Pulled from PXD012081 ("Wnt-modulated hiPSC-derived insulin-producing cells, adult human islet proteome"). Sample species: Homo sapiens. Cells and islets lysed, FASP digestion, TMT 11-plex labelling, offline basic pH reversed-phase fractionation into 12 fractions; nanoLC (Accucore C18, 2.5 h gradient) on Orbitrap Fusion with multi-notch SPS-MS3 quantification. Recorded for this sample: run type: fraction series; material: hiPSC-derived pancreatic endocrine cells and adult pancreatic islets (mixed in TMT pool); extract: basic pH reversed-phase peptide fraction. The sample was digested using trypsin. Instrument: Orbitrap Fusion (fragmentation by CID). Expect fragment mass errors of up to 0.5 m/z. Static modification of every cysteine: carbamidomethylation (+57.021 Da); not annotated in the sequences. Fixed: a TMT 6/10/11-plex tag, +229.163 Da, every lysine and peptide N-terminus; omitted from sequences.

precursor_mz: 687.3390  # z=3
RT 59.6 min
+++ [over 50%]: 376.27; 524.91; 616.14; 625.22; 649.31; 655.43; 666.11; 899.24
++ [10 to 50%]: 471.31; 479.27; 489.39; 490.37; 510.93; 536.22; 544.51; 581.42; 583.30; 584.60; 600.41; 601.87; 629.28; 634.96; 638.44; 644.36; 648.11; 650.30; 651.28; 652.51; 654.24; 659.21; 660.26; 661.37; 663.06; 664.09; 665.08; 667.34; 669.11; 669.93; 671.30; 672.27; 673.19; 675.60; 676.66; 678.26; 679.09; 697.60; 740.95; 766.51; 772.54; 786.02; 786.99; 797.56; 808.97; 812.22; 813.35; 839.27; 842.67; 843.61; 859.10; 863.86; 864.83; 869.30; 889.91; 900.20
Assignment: HYEDNCISYCIK
Confidence: good
PTMs: only the fixed ones; Theoretical neutral mass: 2058.9909 Da; Precursor mass error: +2.1 ppm; Share of listed intensity explained: 26%; Bond coverage: 7 of 11; Protein's organism: Homo sapiens; Measured neutral mass: 2058.995 Da
Ion assignments: y1 376.27, y2 489.39, y2 isotope 490.37, b6(2+) 524.91, b7(2+) 581.42, b8(2+) 625.22, y3 649.31, y3 isotope 650.30, b3 659.21, y4 812.22, y5 899.24, y5 isotope 900.20